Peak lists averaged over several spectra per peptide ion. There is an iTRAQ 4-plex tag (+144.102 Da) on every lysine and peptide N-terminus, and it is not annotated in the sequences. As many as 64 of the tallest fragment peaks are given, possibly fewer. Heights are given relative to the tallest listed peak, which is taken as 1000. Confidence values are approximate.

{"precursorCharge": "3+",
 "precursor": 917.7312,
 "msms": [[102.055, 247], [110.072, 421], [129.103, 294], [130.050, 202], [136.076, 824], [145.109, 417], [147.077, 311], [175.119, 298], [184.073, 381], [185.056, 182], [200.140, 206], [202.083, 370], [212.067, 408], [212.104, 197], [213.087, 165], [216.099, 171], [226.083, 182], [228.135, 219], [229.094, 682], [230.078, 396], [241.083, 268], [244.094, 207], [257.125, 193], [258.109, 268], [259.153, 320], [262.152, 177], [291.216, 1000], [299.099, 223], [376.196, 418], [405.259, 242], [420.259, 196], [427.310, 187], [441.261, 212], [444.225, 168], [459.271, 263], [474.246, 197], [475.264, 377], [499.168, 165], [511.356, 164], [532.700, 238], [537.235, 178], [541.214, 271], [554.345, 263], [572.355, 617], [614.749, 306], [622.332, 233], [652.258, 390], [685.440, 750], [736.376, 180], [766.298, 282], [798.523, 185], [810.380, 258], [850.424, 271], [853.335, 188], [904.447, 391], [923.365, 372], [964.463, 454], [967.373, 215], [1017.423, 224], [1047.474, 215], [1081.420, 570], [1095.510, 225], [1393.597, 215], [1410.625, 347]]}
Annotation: tag ion (145.109) | y1+ (175.119) | b1+ (259.153) | y2+ (262.152) | y3+ (376.196) | y4+ (475.264) | b3+ (537.235) | y5+ (622.332) | b4+ (652.258) | y6+ (736.376) | b5+ (766.298) | y7+ (850.424) | b6+ (853.335) | y8+ (964.463) | b7+ (967.373) | b8-CH4SO+ (1017.423) | b8+ (1081.420) | y9+ (1095.510) | y12-NH3+ (1393.597) | y12+ (1410.625)
Sequence: NMM(ox)DNSNNFISNNMNNNFVNSR 0.50; NM(ox)MDNSNNFISNNMNNNFVNSR 0.45
The fragments leave the site open.

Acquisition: Sampled organism(s): Plasmodium falciparum. Fragmentation by HCD.